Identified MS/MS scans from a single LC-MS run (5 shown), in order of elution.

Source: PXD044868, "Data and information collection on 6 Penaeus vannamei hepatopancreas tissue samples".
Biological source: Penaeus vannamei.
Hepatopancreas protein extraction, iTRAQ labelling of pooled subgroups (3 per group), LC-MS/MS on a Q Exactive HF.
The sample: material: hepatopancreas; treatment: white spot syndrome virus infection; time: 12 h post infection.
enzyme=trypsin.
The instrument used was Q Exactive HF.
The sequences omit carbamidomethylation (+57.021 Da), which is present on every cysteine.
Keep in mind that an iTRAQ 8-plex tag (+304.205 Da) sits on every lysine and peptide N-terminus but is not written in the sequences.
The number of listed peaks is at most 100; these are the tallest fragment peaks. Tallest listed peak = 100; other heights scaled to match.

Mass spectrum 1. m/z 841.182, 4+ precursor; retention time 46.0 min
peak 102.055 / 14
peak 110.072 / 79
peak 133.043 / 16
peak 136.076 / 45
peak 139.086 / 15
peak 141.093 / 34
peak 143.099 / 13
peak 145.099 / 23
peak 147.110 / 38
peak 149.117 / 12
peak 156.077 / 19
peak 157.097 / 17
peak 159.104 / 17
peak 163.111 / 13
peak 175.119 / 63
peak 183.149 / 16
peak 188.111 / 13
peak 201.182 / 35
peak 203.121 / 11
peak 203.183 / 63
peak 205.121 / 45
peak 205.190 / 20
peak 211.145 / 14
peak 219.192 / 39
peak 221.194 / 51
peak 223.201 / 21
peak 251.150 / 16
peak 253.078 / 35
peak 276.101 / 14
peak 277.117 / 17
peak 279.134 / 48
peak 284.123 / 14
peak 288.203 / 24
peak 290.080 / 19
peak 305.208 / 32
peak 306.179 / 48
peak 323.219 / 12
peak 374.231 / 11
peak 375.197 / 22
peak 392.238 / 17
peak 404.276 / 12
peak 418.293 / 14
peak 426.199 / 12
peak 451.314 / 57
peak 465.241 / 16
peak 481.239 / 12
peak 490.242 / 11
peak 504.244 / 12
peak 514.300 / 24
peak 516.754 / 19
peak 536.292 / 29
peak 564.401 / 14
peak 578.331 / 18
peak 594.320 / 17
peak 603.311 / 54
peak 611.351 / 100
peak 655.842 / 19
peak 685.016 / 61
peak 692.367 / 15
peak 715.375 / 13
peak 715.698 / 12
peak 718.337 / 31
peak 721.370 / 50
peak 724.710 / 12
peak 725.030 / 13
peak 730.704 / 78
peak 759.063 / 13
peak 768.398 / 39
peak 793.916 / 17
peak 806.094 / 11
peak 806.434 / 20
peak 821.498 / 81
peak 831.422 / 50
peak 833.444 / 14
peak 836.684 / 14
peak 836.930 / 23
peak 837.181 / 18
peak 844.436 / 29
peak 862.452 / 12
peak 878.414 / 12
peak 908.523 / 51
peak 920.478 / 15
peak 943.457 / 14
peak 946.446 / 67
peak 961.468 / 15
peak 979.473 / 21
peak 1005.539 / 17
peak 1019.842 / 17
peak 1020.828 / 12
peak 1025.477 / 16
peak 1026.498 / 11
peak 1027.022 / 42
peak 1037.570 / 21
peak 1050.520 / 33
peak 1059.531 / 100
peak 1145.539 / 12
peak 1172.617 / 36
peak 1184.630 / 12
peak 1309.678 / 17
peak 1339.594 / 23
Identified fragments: [(175.119, "y1 +R"), (375.197, "y3 +AE"), (504.244, "y4 +E"), (603.311, "y5 +V"), (718.337, "y6 +D"), (831.422, "y7 +L"), (946.446, "y8 +D"), (1059.531, "y9 +L"), (1172.617, "y10 +L"), (1309.678, "y11 +H"), (392.238, "b1 +S"), (536.292, "b3 +GS"), (1025.477, "b8"), (793.916, "b10(2+) +KE"), (862.452, "b11(2+) +H"), (1027.022, "b14(2+) +TLD"), (685.016, "b14(3+)"), (730.704, "b15(3+) +H"), (768.398, "b16(3+) +L"), (806.094, "b17(3+) +L"), (844.436, "b18(3+) +D"), (920.478, "b20(3+) +LD"), (836.684, "parent-H2O(4+)"), (836.930, "parent-NH3(4+)"), (481.239, "int EHTL"), (102.055, "Imm-E"), (110.072, "Imm-H"), (136.076, "Imm-Y"), (806.434, "b17(3+)+i"), (837.181, "parent-NH3(4+)+i")]
Sequence: SGSPYGGDKEHTLDHLLDLDVEAER
Est. probability: 99%
Other possibilities: none
Modified residues: only the fixed ones
Molecular formula: C131[13C]14H229N39[15N]2O50
Species: Penaeus vannamei
Order not shown by the fragments: G2-S3, P4-D8, K9-E10, T12-D14, A23-E24
Likely co-fragmented peptide: CINEGTACEFESPLPPEIR, charge 3, m/z 841.74; its peaks: y2 288.203, y4 514.300, b2 578.331, y5 611.351, b3 692.367, y8 908.523, b7 1050.520, y10 1184.630, b9 1339.594

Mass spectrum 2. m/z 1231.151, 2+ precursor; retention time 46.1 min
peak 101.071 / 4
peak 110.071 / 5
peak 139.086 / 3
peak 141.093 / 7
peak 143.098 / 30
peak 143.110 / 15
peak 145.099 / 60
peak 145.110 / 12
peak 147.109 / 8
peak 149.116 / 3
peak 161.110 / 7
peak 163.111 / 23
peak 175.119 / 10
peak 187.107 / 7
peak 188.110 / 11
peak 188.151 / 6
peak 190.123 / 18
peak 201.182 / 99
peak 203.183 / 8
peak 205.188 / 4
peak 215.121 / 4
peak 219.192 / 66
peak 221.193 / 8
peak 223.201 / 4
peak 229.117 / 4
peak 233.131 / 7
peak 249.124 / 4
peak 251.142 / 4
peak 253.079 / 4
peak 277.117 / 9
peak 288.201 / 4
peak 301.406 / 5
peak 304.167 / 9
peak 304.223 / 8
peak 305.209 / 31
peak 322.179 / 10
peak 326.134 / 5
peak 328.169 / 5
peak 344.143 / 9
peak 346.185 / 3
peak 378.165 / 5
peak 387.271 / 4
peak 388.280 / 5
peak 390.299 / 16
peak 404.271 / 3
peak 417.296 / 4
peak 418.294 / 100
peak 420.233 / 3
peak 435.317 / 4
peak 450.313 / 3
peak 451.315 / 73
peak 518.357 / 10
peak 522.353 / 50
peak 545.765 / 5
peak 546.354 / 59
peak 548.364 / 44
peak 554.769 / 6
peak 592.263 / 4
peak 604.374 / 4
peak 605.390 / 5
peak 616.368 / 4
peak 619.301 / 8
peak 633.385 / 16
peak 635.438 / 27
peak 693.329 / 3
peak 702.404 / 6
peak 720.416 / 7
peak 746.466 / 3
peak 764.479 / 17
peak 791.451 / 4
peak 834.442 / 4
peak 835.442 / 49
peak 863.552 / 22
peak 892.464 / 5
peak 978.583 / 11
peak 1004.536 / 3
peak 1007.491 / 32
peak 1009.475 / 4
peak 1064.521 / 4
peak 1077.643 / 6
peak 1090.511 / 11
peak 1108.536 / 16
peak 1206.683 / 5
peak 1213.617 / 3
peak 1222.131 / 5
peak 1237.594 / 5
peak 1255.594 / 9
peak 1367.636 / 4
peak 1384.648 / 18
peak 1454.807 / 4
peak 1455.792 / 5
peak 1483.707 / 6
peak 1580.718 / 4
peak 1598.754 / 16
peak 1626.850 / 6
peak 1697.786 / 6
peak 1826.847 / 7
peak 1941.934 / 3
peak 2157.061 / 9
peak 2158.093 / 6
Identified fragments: [(451.315, "y1 +K"), (522.353, "y2 +A"), (635.438, "y3 +I"), (764.479, "y4 +E"), (863.552, "y5 +V"), (978.583, "y6 +D"), (1077.643, "y7 +V"), (1206.683, "y8 +E"), (1454.807, "y10 +TF"), (1626.850, "y12 +GD"), (418.294, "b1 +L"), (546.354, "b2 +Q"), (633.385, "b3 +S"), (720.416, "b4 +S"), (835.442, "b5 +D"), (892.464, "b6 +G"), (1007.491, "b7 +D"), (1108.536, "b8 +T"), (1255.594, "b9 +F"), (1384.648, "b10 +E"), (1483.707, "b11 +V"), (1598.754, "b12 +D"), (1826.847, "b14 +VE"), (746.466, "y4-H2O"), (702.404, "b4-H2O"), (1237.594, "b9-H2O"), (1367.636, "b10-NH3"), (1580.718, "b12-H2O"), (390.299, "a1"), (518.357, "a2"), (605.390, "a3"), (1222.131, "parent-H2O(2+)"), (229.117, "int EV"), (249.124, "int TF"), (277.117, "int FE"), (326.134, "int EVD-H2O"), (344.143, "int EVD"), (378.165, "int TFE"), (101.071, "Imm-Q"), (305.209, "tag ion")]
Sequence: LQSSDGDTFEVDVEIAK
Est. probability: 99%
Other possibilities: none
Modified residues: only the fixed ones
Molecular formula: C93[13C]14H173N25[15N]2O38
Species: Penaeus vannamei
Order not shown by the fragments: none

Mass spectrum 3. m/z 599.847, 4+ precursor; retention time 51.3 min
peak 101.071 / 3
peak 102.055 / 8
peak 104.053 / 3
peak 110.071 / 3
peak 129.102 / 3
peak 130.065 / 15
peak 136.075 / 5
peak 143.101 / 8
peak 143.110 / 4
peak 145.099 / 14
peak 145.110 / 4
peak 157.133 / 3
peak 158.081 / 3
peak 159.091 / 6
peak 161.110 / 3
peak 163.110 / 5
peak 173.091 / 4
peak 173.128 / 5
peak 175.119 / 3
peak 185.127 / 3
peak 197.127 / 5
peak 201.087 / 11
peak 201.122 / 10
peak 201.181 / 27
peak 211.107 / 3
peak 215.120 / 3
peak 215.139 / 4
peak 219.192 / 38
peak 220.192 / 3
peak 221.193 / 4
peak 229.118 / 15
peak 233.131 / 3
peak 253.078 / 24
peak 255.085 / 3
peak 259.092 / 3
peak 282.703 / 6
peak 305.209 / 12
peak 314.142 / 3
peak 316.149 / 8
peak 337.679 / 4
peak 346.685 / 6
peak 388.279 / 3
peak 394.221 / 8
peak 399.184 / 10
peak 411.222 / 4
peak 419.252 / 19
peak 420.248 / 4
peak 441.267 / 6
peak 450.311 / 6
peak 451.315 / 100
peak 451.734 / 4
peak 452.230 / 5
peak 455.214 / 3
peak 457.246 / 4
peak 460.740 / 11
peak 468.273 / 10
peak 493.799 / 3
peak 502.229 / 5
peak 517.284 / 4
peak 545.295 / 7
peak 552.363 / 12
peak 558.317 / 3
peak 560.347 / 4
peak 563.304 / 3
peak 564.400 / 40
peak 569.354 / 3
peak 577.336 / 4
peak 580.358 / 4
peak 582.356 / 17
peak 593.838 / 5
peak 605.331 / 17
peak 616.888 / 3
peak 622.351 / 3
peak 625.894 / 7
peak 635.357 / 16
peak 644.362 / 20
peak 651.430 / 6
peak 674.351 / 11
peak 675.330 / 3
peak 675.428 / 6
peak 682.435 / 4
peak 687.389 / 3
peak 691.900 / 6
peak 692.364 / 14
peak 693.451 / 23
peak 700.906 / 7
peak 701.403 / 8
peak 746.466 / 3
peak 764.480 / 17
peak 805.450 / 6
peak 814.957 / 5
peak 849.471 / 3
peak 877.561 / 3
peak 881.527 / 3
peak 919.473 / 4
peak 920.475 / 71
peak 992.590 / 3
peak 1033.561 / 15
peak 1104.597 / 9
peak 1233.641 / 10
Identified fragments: [(451.315, "y1 +K"), (582.356, "y2 +M"), (493.799, "b6(2+)"), (558.317, "b7(2+) +E"), (593.838, "b8(2+) +A"), (644.362, "b9(2+) +T"), (700.906, "b10(2+) +I"), (814.957, "b12(2+) +ID"), (635.357, "b9-H2O(2+)"), (691.900, "b10-H2O(2+)"), (849.471, "b13-H2O(2+)"), (316.149, "int IDS"), (455.214, "int PLDE"), (102.055, "Imm-E"), (104.053, "Imm-M"), (305.209, "tag ion"), (701.403, "b10(2+)+i")]
Sequence: SLRPLDEATIIDSVMK
Est. probability: 99%
Other possibilities: none
Modified residues: only the fixed ones
Molecular formula: C91[13C]14H182N26[15N]2O32S
Species: Penaeus vannamei
Order not shown by the fragments: S1-D6, I11-D12, S13-V14
Likely co-fragmented peptide: NWSLDLAELK, charge 3, m/z 599.68; its peaks: y2 564.400, b2 605.331, b3 692.364, y4 764.480, b4 805.450, y5 877.561, b5 920.475, y6 992.590, b6 1033.561, b7 1104.597, b8 1233.641

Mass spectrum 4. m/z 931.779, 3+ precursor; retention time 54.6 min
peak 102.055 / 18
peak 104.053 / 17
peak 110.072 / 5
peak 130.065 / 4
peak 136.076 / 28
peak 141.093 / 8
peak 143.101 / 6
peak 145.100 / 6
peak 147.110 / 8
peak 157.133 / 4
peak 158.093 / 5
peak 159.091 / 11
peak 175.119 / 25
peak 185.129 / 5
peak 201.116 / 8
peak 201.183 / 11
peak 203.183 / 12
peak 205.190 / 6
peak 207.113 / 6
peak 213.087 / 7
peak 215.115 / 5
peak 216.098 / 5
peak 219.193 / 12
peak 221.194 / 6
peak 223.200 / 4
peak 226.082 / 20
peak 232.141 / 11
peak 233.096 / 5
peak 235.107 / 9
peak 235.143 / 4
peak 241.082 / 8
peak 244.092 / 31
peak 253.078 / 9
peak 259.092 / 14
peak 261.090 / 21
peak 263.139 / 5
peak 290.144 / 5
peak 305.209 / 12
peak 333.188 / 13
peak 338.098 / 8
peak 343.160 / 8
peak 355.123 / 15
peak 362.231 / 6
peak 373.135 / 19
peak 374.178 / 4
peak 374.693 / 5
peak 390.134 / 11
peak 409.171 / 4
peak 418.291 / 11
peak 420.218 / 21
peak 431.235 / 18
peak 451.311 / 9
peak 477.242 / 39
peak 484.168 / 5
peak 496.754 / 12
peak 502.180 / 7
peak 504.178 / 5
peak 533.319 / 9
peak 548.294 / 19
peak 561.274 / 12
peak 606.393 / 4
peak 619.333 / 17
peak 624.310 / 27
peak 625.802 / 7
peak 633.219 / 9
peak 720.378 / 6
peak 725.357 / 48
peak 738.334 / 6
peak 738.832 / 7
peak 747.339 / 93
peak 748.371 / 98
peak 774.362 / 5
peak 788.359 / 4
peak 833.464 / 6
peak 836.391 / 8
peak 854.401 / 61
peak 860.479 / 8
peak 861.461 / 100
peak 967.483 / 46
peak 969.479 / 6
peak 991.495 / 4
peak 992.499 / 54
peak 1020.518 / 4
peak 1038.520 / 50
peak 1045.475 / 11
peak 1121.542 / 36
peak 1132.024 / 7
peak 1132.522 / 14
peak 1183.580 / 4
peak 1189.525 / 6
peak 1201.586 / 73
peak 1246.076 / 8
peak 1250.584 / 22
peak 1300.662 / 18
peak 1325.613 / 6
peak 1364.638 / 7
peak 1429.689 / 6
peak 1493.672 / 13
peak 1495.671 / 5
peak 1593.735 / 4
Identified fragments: [(175.119, "y1 +R"), (232.141, "y2 +G"), (333.188, "y3 +T"), (420.218, "y4 +S"), (477.242, "y5 +G"), (624.310, "y6 +F"), (725.357, "y7 +T"), (854.401, "y8 +E"), (967.483, "y9 +I"), (1038.520, "y10 +A"), (1201.586, "y11 +Y"), (1300.662, "y12 +V"), (1429.689, "y13 +E"), (362.231, "b1 +G"), (548.294, "b3 +GE"), (619.333, "b4 +A"), (748.371, "b5 +E"), (861.461, "b6 +I"), (992.499, "b7 +M"), (1121.542, "b8 +E"), (1250.584, "b9 +E"), (1364.638, "b10 +N"), (1493.672, "b11 +E"), (158.093, "y1-NH3"), (215.115, "y2-NH3"), (836.391, "y8-H2O"), (1020.518, "y10-H2O"), (1183.580, "y11-H2O"), (720.378, "a5"), (833.464, "a6"), (157.133, "int AI-CO"), (185.129, "int AI"), (207.113, "int YA-CO"), (216.098, "int EN-CO"), (226.082, "int EN-H2O"), (233.096, "int ME-CO"), (235.107, "int YA"), (235.143, "int VY-CO"), (241.082, "int EE-H2O"), (244.092, "int EN"), (259.092, "int EE"), (261.090, "int ME"), (263.139, "int VY"), (343.160, "int NEV"), (355.123, "int EEN-H2O"), (373.135, "int EEN"), (390.134, "int MEE"), (502.180, "int EENE"), (504.178, "int MEEN"), (102.055, "Imm-E"), (104.053, "Imm-M"), (136.076, "Imm-Y")]
Sequence: GGEAEIMEENEVYAIETFGSTGR
Est. probability: 99%
Other possibilities: none
Modified residues: only the fixed ones
Molecular formula: C112[13C]7H185N30[15N]O44S
Order not shown by the fragments: G2-E3

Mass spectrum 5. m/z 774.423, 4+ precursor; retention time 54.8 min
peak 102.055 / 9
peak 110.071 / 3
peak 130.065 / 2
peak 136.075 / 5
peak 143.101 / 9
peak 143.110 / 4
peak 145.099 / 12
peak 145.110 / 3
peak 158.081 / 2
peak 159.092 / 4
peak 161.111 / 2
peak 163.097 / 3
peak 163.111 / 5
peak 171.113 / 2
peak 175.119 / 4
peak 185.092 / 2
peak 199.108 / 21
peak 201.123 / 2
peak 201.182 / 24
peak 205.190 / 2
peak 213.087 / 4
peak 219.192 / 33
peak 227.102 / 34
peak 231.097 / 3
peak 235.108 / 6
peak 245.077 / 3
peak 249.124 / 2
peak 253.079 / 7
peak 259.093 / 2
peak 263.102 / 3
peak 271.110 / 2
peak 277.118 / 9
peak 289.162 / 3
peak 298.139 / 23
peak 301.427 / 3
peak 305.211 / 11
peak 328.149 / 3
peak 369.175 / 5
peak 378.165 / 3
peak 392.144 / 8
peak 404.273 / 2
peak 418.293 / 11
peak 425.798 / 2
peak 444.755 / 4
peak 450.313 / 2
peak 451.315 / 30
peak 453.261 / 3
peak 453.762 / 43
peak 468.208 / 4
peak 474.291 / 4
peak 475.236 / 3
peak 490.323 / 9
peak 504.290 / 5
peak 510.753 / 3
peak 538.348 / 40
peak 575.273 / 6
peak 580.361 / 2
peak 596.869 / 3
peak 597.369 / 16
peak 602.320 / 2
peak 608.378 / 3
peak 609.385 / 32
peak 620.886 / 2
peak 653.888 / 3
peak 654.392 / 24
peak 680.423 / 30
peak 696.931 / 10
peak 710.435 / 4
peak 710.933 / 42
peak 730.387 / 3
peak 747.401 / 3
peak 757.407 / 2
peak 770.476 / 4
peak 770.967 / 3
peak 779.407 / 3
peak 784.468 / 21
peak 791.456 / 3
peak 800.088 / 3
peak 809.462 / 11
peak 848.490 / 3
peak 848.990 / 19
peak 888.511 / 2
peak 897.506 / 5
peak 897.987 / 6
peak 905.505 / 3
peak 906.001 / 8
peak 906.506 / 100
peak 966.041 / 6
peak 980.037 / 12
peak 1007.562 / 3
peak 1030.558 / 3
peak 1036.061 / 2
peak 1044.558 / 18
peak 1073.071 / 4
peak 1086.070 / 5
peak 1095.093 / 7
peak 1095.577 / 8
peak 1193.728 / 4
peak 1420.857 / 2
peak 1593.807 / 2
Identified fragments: [(451.315, "y1 +K"), (538.348, "y2 +S"), (609.385, "y3 +A"), (680.423, "y4 +A"), (809.462, "y5 +E"), (906.506, "y6 +P"), (453.762, "y6(2+)"), (1007.562, "y7 +T"), (504.290, "y7(2+)"), (418.293, "b1 +L"), (425.798, "b2(2+) +K"), (490.323, "b3(2+) +E"), (1193.728, "b5 +VD"), (597.369, "b5(2+)"), (654.392, "b6(2+) +N"), (1420.857, "b7 +L"), (710.933, "b7(2+)"), (784.468, "b8(2+) +F"), (848.990, "b9(2+) +E"), (980.037, "b11(2+) +DF"), (1044.558, "b12(2+) +E"), (1095.093, "b13(2+) +T"), (791.456, "y5-H2O"), (888.511, "y6-H2O"), (444.755, "y6-H2O(2+)"), (897.506, "b10-H2O(2+)"), (897.987, "b10-NH3(2+)"), (1086.070, "b13-H2O(2+)"), (171.113, "int TP-CO"), (199.108, "int TP"), (213.087, "int ET-H2O"), (227.102, "int PE"), (231.097, "int ET"), (235.108, "int DF-CO"), (245.077, "int ED"), (249.124, "int FE-CO"), (263.102, "int DF"), (277.118, "int FE"), (298.139, "int PEA"), (328.149, "int ETP"), (369.175, "int PEAA"), (378.165, "int FET"), (392.144, "int FED"), (102.055, "Imm-E"), (305.211, "tag ion")]
Sequence: LKEVDNLFEDFETPEAASK
Est. probability: 99%
Other possibilities: none
Modified residues: only the fixed ones
Molecular formula: C118[13C]21H220N31[15N]3O44
Species: Penaeus vannamei
Order not shown by the fragments: V4-D5, D10-F11